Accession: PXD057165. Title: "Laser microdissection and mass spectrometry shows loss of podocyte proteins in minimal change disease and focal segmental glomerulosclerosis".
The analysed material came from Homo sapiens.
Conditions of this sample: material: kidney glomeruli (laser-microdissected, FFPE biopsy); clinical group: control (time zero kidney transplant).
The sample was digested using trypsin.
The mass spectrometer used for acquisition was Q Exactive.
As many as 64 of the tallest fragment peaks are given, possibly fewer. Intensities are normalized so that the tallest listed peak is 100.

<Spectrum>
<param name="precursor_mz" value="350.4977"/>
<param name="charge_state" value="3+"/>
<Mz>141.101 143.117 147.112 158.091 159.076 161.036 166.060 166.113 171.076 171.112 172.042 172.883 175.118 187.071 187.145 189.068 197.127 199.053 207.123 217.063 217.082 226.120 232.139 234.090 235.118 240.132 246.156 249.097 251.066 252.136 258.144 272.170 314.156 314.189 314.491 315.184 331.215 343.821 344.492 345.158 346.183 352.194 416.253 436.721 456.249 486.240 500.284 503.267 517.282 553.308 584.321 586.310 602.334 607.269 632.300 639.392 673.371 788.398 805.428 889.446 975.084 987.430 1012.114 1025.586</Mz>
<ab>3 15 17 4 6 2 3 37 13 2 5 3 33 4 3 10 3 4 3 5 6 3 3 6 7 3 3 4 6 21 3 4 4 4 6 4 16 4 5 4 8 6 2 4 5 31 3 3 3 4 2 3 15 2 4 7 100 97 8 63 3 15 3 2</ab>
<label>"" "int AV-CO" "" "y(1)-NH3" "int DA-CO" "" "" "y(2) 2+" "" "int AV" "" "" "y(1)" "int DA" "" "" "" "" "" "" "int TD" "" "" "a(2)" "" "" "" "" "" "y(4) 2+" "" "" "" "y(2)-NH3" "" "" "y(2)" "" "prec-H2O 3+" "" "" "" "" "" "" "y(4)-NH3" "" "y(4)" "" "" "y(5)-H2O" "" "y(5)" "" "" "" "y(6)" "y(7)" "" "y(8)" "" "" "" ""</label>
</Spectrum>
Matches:
#1 C(+57.02)TDAVGDRR (almost certain)
Mods: carbamidomethylation on C1 | Bonds covered: 7 of 8 | From protein: Complement component C9 (C9, P02748) | Protein positions: 78-86 | Taxon: Homo sapiens | Precursor neutral mass: 1048.471 Da